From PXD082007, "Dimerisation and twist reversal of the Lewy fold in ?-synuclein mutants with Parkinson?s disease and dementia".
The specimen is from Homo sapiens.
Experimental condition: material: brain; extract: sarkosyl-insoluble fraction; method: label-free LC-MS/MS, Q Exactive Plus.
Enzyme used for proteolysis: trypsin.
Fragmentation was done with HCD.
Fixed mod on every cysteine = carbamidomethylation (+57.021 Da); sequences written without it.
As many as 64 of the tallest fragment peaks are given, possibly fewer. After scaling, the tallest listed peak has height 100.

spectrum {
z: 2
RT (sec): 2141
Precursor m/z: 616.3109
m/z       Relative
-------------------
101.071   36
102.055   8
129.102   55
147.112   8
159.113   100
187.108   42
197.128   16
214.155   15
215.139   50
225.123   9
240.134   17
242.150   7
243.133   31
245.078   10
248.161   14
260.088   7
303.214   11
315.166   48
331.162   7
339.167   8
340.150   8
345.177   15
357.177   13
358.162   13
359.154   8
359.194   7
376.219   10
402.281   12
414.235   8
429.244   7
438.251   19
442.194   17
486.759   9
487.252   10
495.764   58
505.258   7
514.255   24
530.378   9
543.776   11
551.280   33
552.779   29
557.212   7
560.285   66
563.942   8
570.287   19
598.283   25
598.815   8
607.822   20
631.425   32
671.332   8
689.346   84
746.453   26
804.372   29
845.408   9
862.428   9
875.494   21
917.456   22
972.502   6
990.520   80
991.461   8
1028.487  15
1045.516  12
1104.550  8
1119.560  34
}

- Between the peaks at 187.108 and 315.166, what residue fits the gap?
  The residue matching the gap of 128.058 is glutamine (Q), residue mass 128.059.

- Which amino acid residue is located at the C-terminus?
  Threonine, written T.

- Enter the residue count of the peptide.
  Peptide length = 11 residues.

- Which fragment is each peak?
  y(2) = 248.161, y(3) = 376.219, y(4) = 505.258, y(6) = 689.346, y(6)^2 = 345.177, y(7) = 804.372, y(8) = 917.456, y(9) = 1045.516, b(2) = 187.108, b(3) = 315.166, y(1)-H2O = 102.055, y(3)-NH3 = 359.194, y(4)-H2O = 487.252, y(6)-H2O = 671.332, y(9)-NH3 = 1028.487, y(9)-H2O^2 = 514.255, a(2) = 159.113, internal QID = 357.177, internal PSEQ = 442.194, internal PSEQK = 570.287, imm Q = 101.071

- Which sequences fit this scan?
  {"SVQIDPSEQKT": "almost certain, 99%"}

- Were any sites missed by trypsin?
  After K10; 1 in total.

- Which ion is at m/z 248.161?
  m/z 248.161 is due to y(2), that is, the last 2 residues (KT), charge 1+.

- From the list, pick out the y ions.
  y2, y3, y4, y6, y7, y8 and y9.